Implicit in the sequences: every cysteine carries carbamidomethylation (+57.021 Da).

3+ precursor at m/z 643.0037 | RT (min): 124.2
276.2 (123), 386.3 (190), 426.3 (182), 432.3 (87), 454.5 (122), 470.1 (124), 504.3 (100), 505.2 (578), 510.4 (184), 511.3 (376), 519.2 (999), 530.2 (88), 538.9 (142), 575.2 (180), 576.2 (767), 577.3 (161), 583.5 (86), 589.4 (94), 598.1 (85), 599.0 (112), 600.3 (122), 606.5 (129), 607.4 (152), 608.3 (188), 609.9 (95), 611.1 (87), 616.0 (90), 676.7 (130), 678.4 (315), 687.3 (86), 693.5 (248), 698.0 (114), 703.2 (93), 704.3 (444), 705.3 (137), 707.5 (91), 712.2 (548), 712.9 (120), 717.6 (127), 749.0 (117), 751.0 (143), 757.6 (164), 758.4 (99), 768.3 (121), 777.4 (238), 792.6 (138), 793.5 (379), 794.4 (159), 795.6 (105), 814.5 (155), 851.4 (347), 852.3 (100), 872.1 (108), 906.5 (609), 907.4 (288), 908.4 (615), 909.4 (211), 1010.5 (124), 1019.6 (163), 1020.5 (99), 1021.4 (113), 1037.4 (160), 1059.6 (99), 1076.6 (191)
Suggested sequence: DLK(+8)ITDVIIGFQACCR(+10)
Confidence in the match: 99%
Modifications: a heavy SILAC label on K3 and a heavy SILAC label on R16
Share of listed intensity explained: 51%
Cleavages seen: 8 of 15
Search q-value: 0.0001
From protein: Myosin-9 (MYH9, P35579)
Protein's organism: Homo sapiens
Observed mass: 1925.989 Da
Order not shown by the fragments: D1-V7
Explained peaks:
- 576.2: y4
- 908.4: y7
- 906.5: b8 or y15(2+)
- 505.2: y3
- 712.2: b13(2+)
- 704.3: y5
- 793.5: b7
- 511.3: y8(2+)
- 851.4: y6
- 909.4: y7 13C
- 1076.6: b10
- 510.4: b9(2+)
- 426.3: y6(2+)
- 1019.6: b9
- 577.3: y4 13C
- 794.4: b7 13C
- 538.9: b10(2+)
- 705.3: y5 13C
- 676.7: b12(2+)
- 1021.4: y8
- 872.1: b15(2+)
- 852.3: y6 13C
- 1020.5: b9 13C

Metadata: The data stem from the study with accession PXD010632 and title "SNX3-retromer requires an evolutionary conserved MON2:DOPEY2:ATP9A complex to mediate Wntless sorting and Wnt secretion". In terms of species, the sample is from Homo sapiens. Sample details: strain: RPE-1; material: cell lysate; extract: GFP nanotrap immunoprecipitation; silac channels: GFP (light), GFP-SNX3 (medium), GFP-SNX12 (heavy). Protein cleavage by trypsin. MS instrument: LTQ Orbitrap Velos | fragmentation: CID. Fragment masses are of low resolution, good to about 0.5 m/z.